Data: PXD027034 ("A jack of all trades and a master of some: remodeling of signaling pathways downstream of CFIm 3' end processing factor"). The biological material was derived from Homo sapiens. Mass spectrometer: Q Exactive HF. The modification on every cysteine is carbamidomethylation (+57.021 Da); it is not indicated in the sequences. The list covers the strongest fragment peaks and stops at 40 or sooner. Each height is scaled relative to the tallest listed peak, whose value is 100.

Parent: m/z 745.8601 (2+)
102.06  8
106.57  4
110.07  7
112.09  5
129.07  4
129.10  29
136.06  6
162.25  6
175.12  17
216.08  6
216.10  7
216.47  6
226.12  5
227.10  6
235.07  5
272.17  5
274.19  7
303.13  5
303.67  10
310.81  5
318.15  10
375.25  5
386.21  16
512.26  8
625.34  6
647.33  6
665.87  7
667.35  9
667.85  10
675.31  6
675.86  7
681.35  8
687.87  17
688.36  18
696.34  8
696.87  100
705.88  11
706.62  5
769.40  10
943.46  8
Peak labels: nothing assigned
Peptide call: unassigned